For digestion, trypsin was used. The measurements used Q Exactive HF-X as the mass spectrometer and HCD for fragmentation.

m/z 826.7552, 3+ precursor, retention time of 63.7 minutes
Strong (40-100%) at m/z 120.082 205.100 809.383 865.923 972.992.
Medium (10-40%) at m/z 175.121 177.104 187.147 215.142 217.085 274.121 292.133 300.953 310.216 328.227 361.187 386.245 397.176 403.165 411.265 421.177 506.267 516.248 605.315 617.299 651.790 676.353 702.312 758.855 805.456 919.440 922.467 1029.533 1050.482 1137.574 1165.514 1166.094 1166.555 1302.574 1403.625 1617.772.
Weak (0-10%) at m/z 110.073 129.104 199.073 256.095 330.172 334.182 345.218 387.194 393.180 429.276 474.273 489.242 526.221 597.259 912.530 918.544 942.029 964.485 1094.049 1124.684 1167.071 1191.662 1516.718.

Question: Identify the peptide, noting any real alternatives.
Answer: FGSELTLITITHDMNEAMLADR, 90%

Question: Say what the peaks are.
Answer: H immonium 110.073, F immonium 120.082, y(1)+ 175.121, a(2)+ 177.104, internal-LT-CO 187.147, internal-SE-H2O 199.073, b(2)+ 205.100, internal-LT 215.142, internal-SE 217.085, b(3)-H2O+ 274.121, b(3)+ 292.133, internal-LTL-H2O 310.216, internal-LTL 328.227, internal-SEL 330.172, y(3)+ 361.187, internal-GSEL 387.194, a(4)+ 393.180, b(4)-H2O+ 403.165, b(4)+ 421.177, internal-TLIT 429.276, y(4)+ 474.273, b(5)-H2O+ 516.248, y(5)+ 605.315, b(6)-H2O+ 617.299, y(11)++ 651.790, y(6)+ 676.353, y(12)++ 702.312, y(13)++ 758.855, y(14)++ 809.383, y(15)++ 865.923, y(8)+ 919.440, y(16)++ 922.467, y(17)-NH3++ 964.485, y(17)++ 972.992, y(18)++ 1029.533, y(9)+ 1050.482, y(19)++ 1094.049, y(20)++ 1137.574, y(10)+ 1165.514, y(21)++ 1166.094, y(11)+ 1302.574, y(12)+ 1403.625, y(13)+ 1516.718

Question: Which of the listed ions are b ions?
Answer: b2, b3 and b4.